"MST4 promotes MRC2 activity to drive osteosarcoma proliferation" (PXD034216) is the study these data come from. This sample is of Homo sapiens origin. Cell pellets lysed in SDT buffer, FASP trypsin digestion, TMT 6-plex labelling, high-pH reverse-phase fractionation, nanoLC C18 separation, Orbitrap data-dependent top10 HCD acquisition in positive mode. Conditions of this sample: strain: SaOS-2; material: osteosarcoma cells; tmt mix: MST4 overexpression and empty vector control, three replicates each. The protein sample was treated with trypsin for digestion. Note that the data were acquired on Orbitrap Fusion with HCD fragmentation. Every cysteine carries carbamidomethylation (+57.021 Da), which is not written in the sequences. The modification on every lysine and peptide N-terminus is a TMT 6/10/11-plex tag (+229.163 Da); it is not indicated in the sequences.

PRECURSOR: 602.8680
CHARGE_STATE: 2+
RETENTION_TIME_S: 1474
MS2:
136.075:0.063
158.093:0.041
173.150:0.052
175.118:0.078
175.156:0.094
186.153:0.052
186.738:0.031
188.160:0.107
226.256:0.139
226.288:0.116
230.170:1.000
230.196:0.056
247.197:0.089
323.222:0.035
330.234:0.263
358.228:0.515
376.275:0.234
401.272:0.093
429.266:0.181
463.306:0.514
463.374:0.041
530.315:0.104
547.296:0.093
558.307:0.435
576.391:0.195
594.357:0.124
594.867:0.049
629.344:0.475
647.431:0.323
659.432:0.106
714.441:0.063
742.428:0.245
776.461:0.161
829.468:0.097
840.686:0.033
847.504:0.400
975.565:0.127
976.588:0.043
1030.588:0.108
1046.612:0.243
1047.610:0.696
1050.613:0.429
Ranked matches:
  QAEAISK 99%
Modifications: only the fixed ones
Elemental formula: C47[13C]8H95N11[15N]2O16
Mass error: -1.2 ppm
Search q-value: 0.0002
Source protein: KRR1 small subunit processome component homolog (KRR1, Q13601)
Organism: Homo sapiens
Neutral mass: 1203.721 Da
Order taken from the database: none
Explained peaks: 230.170 intact tag; 330.234 a1; 358.228 b1; 376.275 y1; 401.272 a2; 429.266 b2; 463.306 y2; 530.315 a3; 558.307 b3; 576.391 y3; 594.357 precursor-NH3++; 629.344 b4; 647.431 y4; 742.428 b5; 829.468 b6; 847.504 y6